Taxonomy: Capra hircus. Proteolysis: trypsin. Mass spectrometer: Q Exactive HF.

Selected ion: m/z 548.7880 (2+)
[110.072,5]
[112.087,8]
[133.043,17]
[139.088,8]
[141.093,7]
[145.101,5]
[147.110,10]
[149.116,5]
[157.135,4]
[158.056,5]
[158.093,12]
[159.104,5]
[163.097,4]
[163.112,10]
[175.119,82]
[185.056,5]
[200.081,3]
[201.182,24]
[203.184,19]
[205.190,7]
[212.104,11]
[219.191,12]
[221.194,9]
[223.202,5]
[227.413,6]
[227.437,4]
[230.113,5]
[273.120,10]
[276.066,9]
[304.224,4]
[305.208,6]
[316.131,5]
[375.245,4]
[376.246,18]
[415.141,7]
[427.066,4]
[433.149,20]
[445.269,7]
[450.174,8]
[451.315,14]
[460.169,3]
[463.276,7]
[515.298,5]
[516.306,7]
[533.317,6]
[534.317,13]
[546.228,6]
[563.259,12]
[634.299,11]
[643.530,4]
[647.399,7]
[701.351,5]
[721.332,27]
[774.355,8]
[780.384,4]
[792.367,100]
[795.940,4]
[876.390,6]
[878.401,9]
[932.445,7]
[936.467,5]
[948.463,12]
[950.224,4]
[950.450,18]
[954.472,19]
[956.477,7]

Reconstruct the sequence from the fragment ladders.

Precursor m/z 548.7880 at 2+ works out to 1095.561 Da neutral mass.

y series, C-terminal end first, starting from the mass of water plus a proton (19.018):
y1 175.119: +156.101 = R
y3 450.174: +275.055 = possibly C(+57.02) + D (order not shown)
y4 563.259: +113.085 = L/I
y5 634.299: +71.040 = A
y6 721.332: +87.033 = S
From: last y ion; to: whole peptide (MH+); difference: 375.24 = A with the terminal +304.21

Reading the b ions from the N-terminus, with a proton (1.007) as the start:
b1 376.246: +375.239 = A with the terminal +304.21
b2 463.276: +87.030 = S
b3 534.317: +71.041 = A
b4 647.399: +113.082 = L/I
From the end of the b ladder to the whole peptide (MH+, less water): 431.16 = an open gap

What the steps support is [iTRAQ8plex]-ASAL<gap 275.055>R; they leave the rest open. L = Leu or Ile.

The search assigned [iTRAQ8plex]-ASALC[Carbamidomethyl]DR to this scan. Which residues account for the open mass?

275.055 = C[Carbamidomethyl]D (calculated 275.058)
The whole peptide comes to 1095.565 Da, against 1095.561 measured.

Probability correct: 95%
Matched peaks:
175.12 → y1
450.17 → y3
563.26 → y4
634.30 → y5
721.33 → y6
376.25 → b1
463.28 → b2
534.32 → b3
647.40 → b4
158.09 → y1-NH3
273.12 → y2-NH3
433.15 → y3-NH3
546.23 → y4-NH3
445.27 → b2-H2O
516.31 → b3-H2O
112.09 → imm. R-NH3
133.04 → imm. C(cam)